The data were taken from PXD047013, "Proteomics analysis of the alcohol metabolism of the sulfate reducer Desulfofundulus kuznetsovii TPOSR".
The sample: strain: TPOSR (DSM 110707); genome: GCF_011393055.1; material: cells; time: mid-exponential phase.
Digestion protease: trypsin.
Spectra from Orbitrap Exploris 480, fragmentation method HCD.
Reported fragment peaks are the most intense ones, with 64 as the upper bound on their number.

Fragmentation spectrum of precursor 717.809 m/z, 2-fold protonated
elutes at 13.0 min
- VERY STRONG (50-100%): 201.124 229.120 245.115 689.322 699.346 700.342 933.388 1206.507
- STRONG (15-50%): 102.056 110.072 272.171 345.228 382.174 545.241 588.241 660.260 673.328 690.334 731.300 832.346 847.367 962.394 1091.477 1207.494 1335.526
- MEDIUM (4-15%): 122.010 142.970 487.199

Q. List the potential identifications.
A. VEDGTTTADYHPE (99%)

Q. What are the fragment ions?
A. 102.056 imm(E), 110.072 imm(H), 201.124 a2, 229.120 b2, 245.115 y2, 382.174 y3, 487.199 internal ADYH, 545.241 y4, 660.260 y5, 731.300 y6, 832.346 y7, 933.388 y8, 1091.477 y10, 1206.507 y11, 1335.526 y12

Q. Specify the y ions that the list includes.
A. y2, y3, y4, y5, y6, y7, y8, y10, y11 and y12.

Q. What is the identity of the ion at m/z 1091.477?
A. What appears at m/z 1091.477 is y10, namely the last 10 residues (GTTTADYHPE), charge 1+.

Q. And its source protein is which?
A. Elongation factor G (SAMN02745219_00901, A0A1M6DGA6, Desulfofundulus thermosubterraneus), residues 42 to 54; the same sequence is also encoded elsewhere (other genes: 1).